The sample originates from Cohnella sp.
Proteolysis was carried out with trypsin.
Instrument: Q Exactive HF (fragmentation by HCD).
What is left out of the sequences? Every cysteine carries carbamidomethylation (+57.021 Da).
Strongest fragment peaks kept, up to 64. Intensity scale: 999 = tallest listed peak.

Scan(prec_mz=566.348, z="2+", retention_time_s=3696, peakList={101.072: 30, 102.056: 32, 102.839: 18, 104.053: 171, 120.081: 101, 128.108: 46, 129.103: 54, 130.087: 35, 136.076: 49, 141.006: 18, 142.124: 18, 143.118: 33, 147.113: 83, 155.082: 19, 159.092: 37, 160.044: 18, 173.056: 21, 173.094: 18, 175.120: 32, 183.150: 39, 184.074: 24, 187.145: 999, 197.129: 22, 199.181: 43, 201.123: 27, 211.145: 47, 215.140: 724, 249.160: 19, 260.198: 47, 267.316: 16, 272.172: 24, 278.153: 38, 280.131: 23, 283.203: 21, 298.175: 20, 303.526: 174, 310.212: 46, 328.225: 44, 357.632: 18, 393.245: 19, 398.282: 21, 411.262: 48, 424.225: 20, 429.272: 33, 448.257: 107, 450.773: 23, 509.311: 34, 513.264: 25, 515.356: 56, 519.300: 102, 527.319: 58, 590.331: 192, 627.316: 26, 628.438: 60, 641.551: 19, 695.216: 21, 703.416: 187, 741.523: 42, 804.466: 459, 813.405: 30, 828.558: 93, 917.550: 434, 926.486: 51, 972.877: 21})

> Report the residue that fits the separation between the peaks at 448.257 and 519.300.
Subtraction gives 71.043, which matches the residue mass of alanine (A) (71.037).

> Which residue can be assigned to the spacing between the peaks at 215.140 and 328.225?
Measured gap 113.085 versus residue mass 113.084: a match to leucine or isoleucine (L/I).

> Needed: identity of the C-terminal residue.
K (lysine).

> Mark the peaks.
y1 147.11
y2 278.15
y4 448.26
y5 519.30
y6 590.33
y7 703.42
y8 804.47
y9 917.55
b2 215.14
b3 328.23
b4 429.27
y1-H2O 129.10
y1-NH3 130.09
b2-H2O 197.13
b3-H2O 310.21
b4-H2O 411.26
a2 187.15
immonium M 104.05

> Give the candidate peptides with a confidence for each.
TLITLAAGLMK
Reliability: 0.99
Competing matches: none

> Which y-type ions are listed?
y1, y2, y4, y5, y6, y7, y8 and y9.

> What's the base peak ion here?
m/z: 187.145 | Ion: a2 | Description: the first 2 residues (TL), charge 1+, minus CO

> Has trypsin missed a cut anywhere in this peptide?
No missed cleavages.